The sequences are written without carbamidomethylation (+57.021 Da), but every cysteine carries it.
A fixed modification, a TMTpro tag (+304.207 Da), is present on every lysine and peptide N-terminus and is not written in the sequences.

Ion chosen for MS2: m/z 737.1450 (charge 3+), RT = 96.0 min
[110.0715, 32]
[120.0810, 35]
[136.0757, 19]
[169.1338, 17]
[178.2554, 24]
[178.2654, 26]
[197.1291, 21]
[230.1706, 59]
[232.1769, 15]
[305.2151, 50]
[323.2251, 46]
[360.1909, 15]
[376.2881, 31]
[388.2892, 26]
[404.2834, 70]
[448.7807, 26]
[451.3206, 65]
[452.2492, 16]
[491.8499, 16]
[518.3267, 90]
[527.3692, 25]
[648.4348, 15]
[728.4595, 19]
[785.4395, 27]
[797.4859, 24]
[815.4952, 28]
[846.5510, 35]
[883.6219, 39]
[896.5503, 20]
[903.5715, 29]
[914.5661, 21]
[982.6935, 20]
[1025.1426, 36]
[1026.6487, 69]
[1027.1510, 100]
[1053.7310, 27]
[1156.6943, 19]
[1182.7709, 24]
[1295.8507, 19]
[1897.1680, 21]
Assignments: 451.3206 -> y1+ | 883.6219 -> y2+ | 982.6935 -> y3+ | 491.8499 -> y3++ | 1053.7310 -> y4+ | 527.3692 -> y4++ | 1182.7709 -> y5+ | 1295.8507 -> y6+ | 648.4348 -> y6++ | 846.5510 -> y10++ | 903.5715 -> y11++ | 404.2834 -> b1+ | 518.3267 -> b2+ | 728.4595 -> b4+ | 815.4952 -> b5+ | 914.5661 -> b6+ | 1156.6943 -> b8+ | 797.4859 -> b5-H2O+ | 896.5503 -> b6-H2O+ | 376.2881 -> a1+ | 305.2151 -> whole tag
Top candidate: VNPLSVLEAVKK
Assignment confidence: 99%
Mass error: +4.7 ppm | Share of listed intensity explained: 52% | Protein: Peroxiredoxin-like 2A (Prxl2a, Q9CYH2) | Location: 196-207 | Organism: Mus musculus | Neutral mass: 2208.413 Da | Order not shown by the fragments: P3-L4

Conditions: Species sampled: Mus musculus. The digesting enzyme was trypsin. How were the spectra acquired? On Orbitrap Fusion Lumos, using HCD.